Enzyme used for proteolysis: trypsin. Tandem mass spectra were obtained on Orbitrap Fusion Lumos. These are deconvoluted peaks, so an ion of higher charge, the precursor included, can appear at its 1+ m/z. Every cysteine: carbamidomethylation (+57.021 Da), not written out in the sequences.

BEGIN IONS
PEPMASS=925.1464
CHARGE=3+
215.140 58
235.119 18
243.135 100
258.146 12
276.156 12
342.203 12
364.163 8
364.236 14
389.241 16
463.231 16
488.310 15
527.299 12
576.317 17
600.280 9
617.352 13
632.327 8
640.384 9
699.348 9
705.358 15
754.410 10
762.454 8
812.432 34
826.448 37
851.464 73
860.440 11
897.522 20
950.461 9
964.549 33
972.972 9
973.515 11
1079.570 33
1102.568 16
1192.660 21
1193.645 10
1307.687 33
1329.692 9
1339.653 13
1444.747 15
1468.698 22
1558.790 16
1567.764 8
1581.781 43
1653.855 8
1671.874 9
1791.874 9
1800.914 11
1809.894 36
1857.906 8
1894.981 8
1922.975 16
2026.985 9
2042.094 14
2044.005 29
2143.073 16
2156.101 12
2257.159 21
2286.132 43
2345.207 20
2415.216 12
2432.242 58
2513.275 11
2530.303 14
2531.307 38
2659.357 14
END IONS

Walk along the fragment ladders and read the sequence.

The precursor m/z of 925.1464 at charge 3+ translates to a neutral mass of 2772.417 Da.

In the y series, reading runs from the C-terminus and begins at water plus a proton (19.018):
y2 276.156: +257.138 = possibly E + K, or R + T (order not shown)
y3 389.241: +113.085 = L/I
y4 488.310: +99.069 = V
y5 617.352: +129.042 = E
y6 754.410: +137.058 = H
y7 851.464: +97.054 = P
y8 964.549: +113.085 = L/I
y9 1079.570: +115.021 = D
y10 1192.660: +113.090 = L/I
y11 1307.687: +115.027 = D
y12 1444.747: +137.060 = H
y13 1558.790: +114.043 = N
y14 1671.874: +113.084 = L/I
y15 1800.914: +129.040 = E
y17 2042.094: +241.180 = possibly K + L/I (order not shown)
y 2345.207: +303.113 = a gap, left open
y 2432.242: +87.035 = S
y 2531.307: +99.065 = V
MH+ minus the last y ion: 242.12 = possibly E + L/I, or N + Q (order not shown)

The b-ion series, read from the N-terminus, with a start of 1.007 (one proton):
b2 243.135: +242.128 = possibly E + L/I, or K + N (order not shown)
b3 342.203: +99.068 = V
b 860.440: +518.237 = a gap, left open
b 973.515: +113.075 = L/I
b 1102.568: +129.053 = E
b 1329.692: +227.124 = possibly A + R, or L/I + N, or Q + V (order not shown)
b 1581.781: +252.089 = possibly D + H (order not shown)
b 1809.894: +228.113 = possibly D + L/I, or E + V, or M + P (order not shown)
b 1922.975: +113.081 = L/I
b 2286.132: +363.157 = a gap, left open

Across the two ladders, b 860.440 to the complement of y 2042.094: 128.10 = K

Together the steps give <242.128>VS<303.113>KLELNHDLDLPHEVL<257.138>, with each open stretch written as its mass. L stands for leucine or isoleucine, which have the same mass.

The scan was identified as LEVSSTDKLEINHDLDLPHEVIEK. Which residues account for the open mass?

- LE: calculated 242.127, observed 242.128
- STD: calculated 303.107, observed 303.113
- EK: calculated 257.138, observed 257.138
Its calculated mass is 2772.418 Da, and the precursor gives 2772.417.

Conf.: 99%
Ion assignments: 215.14 [a2]; 235.12 [int(PH)]; 243.14 [b2]; 258.15 [y2-H2O]; 276.16 [y2]; 342.20 [b3]; 364.16 [int(PHE)]; 389.24 [y3]; 463.23 [int(DLPH)]; 488.31 [y4]; 576.32 [int(PHEVI)]; 617.35 [y5]; 705.36 [int(PHEVIE)]; 754.41 [y6]; 851.46 [y7]; 860.44 [b8]; 964.55 [y8]; 973.52 [b9]; 1079.57 [y9]; 1102.57 [b10]; 1192.66 [y10]; 1307.69 [y11]; 1329.69 [b12]; 1444.75 [y12]; 1558.79 [y13]; 1581.78 [b14]; 1653.86 [y14-H2O]; 1671.87 [y14]; 1791.87 [b16-H2O]; 1800.91 [y15]; 1809.89 [b16]; 1894.98 [a17]; 1922.98 [b17]; 2042.09 [y17]; 2286.13 [b20]; 2345.21 [y20]; 2415.22 [y21-NH3]; 2432.24 [y21]; 2513.28 [y22-H2O]; 2531.31 [y22]